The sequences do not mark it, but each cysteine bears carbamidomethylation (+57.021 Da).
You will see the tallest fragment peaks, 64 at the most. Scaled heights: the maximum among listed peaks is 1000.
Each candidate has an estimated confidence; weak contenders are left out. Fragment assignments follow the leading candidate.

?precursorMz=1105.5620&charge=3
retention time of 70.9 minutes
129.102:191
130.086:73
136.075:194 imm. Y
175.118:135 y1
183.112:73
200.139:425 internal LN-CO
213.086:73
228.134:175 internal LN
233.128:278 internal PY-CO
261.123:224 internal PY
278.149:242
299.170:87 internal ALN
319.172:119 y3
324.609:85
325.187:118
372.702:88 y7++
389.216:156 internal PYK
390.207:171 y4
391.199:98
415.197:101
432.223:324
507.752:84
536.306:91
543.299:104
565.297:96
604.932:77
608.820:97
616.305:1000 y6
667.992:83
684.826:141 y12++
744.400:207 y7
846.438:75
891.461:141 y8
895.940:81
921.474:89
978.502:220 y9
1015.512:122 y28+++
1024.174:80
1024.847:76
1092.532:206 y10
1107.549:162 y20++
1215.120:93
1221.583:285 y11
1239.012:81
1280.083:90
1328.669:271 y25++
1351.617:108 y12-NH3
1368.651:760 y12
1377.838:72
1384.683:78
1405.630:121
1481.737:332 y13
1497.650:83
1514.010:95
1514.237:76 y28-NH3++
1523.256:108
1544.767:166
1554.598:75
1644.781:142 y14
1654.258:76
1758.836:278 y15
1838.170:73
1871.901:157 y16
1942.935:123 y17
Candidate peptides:
1. (carb)-NLPYKGGNTLTGLALNYIFENSFKPEAGSR [70%]
2. NLPYK(carb)GGNTLTGLALNYIFENSFKPEAGSR [25%]
The doubt is over which residue is modified.
Source protein: Collagen alpha-1(XIV) chain (COL14A1, Q05707)

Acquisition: Source organism: Homo sapiens. Protease for the digest: trypsin. Frag. method: HCD.